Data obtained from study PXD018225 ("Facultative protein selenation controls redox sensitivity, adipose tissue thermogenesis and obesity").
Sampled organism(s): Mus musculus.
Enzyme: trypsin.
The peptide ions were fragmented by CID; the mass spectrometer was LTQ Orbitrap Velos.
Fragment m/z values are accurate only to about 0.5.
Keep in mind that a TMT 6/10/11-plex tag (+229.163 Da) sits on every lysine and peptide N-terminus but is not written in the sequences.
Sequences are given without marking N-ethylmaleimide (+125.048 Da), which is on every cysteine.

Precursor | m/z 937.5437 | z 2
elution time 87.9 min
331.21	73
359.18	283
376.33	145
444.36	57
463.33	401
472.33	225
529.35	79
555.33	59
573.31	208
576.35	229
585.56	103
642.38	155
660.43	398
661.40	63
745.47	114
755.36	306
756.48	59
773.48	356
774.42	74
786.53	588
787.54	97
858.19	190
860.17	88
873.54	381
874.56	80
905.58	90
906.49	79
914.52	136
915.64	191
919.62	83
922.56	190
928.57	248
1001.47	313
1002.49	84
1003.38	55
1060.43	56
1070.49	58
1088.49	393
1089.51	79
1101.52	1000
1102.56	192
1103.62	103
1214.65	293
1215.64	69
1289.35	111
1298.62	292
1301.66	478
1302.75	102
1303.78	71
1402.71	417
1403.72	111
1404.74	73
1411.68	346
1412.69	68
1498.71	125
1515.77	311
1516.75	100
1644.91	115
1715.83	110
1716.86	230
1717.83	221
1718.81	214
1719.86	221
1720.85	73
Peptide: ELTSICSPIISK
Reliability: 99%
Lower-ranked matches: none
Formula: C78[13C]8H146N16[15N]2O25S
Backbone bonds with an ion: 10 of 11
Taxon: Mus musculus
Residues the ladder does not order: P8-I9
Assigned peaks: 331.21 -> a1, 359.18 -> b1, 376.33 -> y1, 444.36 -> a2, 463.33 -> y2, 472.33 -> b2, 555.33 -> b3-H2O, 573.31 -> b3, 576.35 -> y3, 642.38 -> b4-H2O or y9-H2O++, 660.43 -> b4, 661.40 -> b4 isotope, 745.47 -> a5, 755.36 -> b5-H2O, 756.48 -> b5-H2O isotope, 773.48 -> b5, 774.42 -> b5 isotope, 786.53 -> y5, 787.54 -> y5 isotope, 873.54 -> y6, 874.56 -> y6 isotope, 928.57 -> prec-H2O++, 1001.47 -> b6, 1002.49 -> b6 isotope, 1060.43 -> a7, 1070.49 -> b7-H2O, 1088.49 -> b7, 1089.51 -> b7 isotope, 1101.52 -> y7, 1102.56 -> y7 isotope, 1214.65 -> y8, 1215.64 -> y8 isotope, 1298.62 -> b9, 1301.66 -> y9, 1302.75 -> y9 isotope, 1402.71 -> y10, 1403.72 -> y10 isotope, 1411.68 -> b10, 1412.69 -> b10 isotope, 1498.71 -> b11, 1515.77 -> y11, 1516.75 -> y11 isotope